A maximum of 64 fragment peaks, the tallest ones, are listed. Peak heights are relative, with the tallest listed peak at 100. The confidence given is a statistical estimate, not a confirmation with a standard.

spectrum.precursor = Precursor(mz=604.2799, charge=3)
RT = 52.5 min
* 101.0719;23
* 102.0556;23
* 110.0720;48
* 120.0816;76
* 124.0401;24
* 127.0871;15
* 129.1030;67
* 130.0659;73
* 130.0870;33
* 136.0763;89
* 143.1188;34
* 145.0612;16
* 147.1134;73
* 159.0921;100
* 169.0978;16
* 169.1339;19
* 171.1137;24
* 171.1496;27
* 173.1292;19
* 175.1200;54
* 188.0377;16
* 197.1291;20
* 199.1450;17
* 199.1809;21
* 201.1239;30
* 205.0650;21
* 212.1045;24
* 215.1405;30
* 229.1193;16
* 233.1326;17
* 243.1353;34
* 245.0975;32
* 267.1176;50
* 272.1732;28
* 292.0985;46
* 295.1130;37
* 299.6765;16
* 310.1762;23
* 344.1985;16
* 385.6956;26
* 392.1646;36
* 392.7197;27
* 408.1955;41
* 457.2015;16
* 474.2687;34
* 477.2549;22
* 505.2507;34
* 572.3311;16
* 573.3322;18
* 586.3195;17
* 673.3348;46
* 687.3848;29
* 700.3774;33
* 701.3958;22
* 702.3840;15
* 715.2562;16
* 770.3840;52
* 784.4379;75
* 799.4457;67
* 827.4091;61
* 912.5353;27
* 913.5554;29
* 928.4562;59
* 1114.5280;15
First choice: SGM(+15.99)IEYWTGPPHEYK (firm)
Modifications: oxidation on M3
Calculated monoisotopic mass: 1809.8032 Da
Cleavages seen: 9 of 14
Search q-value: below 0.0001
From protein: Peptidylprolyl isomerase domain and WD repeat-containing protein 1 (PPWD1, Q96BP3)
Taxon: Homo sapiens
Observed mass: 1809.818 Da
Order not shown by the fragments: S1-G2, I4-Y6, P11-E13
Annotated peaks: imm. E = 102.0556, imm. H = 110.0720, y1-H2O = 129.1030, y1-NH3 = 130.0870, imm. Y = 136.0763, b2 = 145.0612, y1 = 147.1134, imm. W = 159.0921, b3 = 292.0985, y2 = 310.1762, y6²⁺ = 385.6956, y5 = 673.3348, y6 = 770.3840, y7 = 827.4091, y8 = 928.4562, y9 = 1114.5280

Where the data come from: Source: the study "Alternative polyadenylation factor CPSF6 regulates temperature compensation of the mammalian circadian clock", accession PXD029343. The specimen is from Homo sapiens. Recorded for this sample: strain: U-2 OS; material: cells. Proteins were cut into peptides with trypsin. The peptide ions were fragmented by HCD; the mass spectrometer was Q Exactive HF.